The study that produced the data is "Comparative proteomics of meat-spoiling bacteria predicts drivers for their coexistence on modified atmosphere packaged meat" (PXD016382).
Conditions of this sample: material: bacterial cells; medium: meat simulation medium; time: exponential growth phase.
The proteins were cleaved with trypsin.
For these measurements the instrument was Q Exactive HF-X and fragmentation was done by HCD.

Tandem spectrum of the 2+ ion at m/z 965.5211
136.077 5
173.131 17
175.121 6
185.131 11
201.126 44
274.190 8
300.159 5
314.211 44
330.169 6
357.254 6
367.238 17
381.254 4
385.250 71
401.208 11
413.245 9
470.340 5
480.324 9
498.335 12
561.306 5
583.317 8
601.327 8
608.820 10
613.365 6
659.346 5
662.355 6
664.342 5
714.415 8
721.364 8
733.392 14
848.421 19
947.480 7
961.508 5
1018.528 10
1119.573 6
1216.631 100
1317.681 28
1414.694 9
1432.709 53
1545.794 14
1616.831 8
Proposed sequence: TVIAIDTPTGIDATTGEVR (confidence 99%)
Modified residues: none
Molecular formula: C82H140N22O31
Calculated monoisotopic mass: 1929.0055 Da
Order not fixed by the main ion series: T1-V2, T15-E17
Fragment ions: 173.131 = a2, 175.121 = y1, 185.131 = int. IA, 201.126 = b2, 274.190 = y2, 300.159 = int. AID, 314.211 = b3, 330.169 = int. IDT, 357.254 = a4, 367.238 = b4-H2O, 385.250 = b4, 401.208 = int. AIDT, 413.245 = int. IAID, 470.340 = a5, 480.324 = b5-H2O, 498.335 = b5, 561.306 = y5, 608.820 = y12^2, 613.365 = b6, 659.346 = y13^2, 662.355 = y6, 714.415 = b7, 733.392 = y7, 848.421 = y8, 961.508 = y9, 1018.528 = y10, 1119.573 = y11, 1216.631 = y12, 1317.681 = y13, 1414.694 = y14-H2O, 1432.709 = y14, 1545.794 = y15, 1616.831 = y16